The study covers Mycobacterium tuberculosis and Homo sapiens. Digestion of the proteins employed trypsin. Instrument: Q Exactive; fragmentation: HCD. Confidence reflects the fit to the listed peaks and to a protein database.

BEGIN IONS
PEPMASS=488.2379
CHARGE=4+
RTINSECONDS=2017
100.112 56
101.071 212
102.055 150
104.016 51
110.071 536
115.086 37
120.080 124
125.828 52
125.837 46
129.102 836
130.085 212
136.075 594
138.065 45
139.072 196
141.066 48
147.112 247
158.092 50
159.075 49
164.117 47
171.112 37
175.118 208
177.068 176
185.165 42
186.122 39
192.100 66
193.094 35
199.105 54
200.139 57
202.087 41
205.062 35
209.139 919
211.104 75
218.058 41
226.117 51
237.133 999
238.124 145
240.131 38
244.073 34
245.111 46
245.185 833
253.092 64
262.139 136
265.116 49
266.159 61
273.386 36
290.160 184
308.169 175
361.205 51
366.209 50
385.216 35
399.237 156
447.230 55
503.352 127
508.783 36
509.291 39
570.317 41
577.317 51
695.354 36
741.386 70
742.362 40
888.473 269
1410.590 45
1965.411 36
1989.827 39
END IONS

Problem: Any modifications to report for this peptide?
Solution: No modifications to list.

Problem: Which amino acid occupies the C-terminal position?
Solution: K (lysine).

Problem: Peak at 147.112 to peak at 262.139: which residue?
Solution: The gap amounts to 115.027; the matching residue is aspartate (D) at residue mass 115.027.

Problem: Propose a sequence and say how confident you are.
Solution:
  TYTCNVDHKPSNTKVDK 99%

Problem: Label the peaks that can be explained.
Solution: {"147.112": "y1", "262.139": "y2", "361.205": "y3", "888.473": "y8", "508.783": "y9^2", "577.317": "y10^2", "385.216": "y10^3", "741.386": "y13^2", "265.116": "b2", "129.102": "y1-18", "130.085": "y1-17", "245.111": "y2-17", "110.071": "immonium H", "136.075": "immonium Y"}

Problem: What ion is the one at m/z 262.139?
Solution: m/z 262.139 is labelled y2, which refers to the last 2 residues (DK), charge 1+.